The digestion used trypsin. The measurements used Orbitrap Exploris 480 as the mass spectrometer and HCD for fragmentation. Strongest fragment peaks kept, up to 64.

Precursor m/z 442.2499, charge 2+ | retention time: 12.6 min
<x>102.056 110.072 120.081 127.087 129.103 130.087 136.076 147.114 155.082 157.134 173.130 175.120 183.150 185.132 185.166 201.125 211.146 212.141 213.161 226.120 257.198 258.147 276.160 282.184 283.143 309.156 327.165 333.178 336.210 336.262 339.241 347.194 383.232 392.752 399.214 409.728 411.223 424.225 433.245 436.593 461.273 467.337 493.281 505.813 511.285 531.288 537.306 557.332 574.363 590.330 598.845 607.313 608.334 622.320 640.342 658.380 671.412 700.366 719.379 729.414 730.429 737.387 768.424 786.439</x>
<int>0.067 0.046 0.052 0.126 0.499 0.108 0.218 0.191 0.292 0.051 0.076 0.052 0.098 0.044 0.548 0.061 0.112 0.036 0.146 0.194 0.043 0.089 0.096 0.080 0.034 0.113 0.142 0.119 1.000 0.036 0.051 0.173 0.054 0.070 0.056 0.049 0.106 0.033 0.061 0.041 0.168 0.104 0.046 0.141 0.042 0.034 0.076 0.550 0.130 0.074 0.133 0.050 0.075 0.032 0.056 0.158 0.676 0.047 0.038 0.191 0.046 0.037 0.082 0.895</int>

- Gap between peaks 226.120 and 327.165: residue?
  The interval measures 101.045 and matches threonine (T), residue mass 101.048.

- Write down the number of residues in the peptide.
  9 residues long.

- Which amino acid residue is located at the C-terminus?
  It is lysine (K).

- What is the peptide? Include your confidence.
  - PGATPLAEK | 0.99

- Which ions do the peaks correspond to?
  m/z 147.114: y1
m/z 276.160: y2
m/z 347.194: y3
m/z 557.332: y5
m/z 658.380: y6
m/z 729.414: y7
m/z 786.439: y8
m/z 155.082: b2
m/z 226.120: b3
m/z 327.165: b4
m/z 424.225: b5
m/z 537.306: b6
m/z 737.387: b8
m/z 129.103: y1-H2O
m/z 130.087: y1-NH3
m/z 258.147: y2-H2O
m/z 768.424: y8-H2O
m/z 309.156: b4-H2O
m/z 590.330: b7-H2O
m/z 719.379: b8-H2O
m/z 127.087: a2
m/z 433.245: precursor-H2O 2+
m/z 183.150: int(PL-CO)
m/z 211.146: int(PL)
m/z 282.184: int(PLA)
m/z 383.232: int(ATPL)
m/z 411.223: int(PLAE)
m/z 102.056: imm E